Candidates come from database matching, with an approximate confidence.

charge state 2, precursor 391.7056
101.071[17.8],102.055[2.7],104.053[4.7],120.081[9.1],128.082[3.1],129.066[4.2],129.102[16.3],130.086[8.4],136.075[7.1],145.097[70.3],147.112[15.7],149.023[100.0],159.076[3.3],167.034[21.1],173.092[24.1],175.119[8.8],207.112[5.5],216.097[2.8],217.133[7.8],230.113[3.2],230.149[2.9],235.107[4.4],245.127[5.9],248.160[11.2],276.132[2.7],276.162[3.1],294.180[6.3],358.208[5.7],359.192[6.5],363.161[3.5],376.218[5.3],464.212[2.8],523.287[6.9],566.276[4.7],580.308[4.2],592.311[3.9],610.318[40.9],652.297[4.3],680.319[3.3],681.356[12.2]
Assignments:
  147.112 y1
  248.160 y2
  376.218 y3
  523.287 y4
  610.318 y5
  681.356 y6
  173.092 b2
  129.102 y1-H2O
  130.086 y1-NH3
  230.149 y2-H2O
  358.208 y3-H2O
  359.192 y3-NH3
  592.311 y5-H2O
  145.097 a2
  159.076 int(AS)
  207.112 int(SF-CO)
  230.113 int(QT)
  235.107 int(SF)
  276.132 int(FQ)
  464.212 int(SFQT)
  101.071 imm. Q
  120.081 imm. F
Rank 1: TASFQTK 99%
Modifications: none
Elemental formula: C34H55N9O12
Theoretical neutral mass: 781.3970 Da
Bonds covered: 6 of 6
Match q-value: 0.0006
Neutral mass: 781.397 Da
Order not shown by the fragments: none

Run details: Sample source (organism): Marchantia polymorpha. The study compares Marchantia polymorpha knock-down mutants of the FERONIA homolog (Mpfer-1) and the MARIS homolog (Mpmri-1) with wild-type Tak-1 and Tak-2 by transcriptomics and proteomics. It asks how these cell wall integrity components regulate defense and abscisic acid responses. Conditions of this sample: run type: fraction series; material: thallus with rhizoids; pooled conditions: Tak-1, Tak-2, Mpfer-1, Mpmri-1; extract: strong cation exchange fractionation; fraction: SCX fraction 5. Protein cleavage by trypsin. MS2 spectra: HCD, acquired on Q Exactive Plus.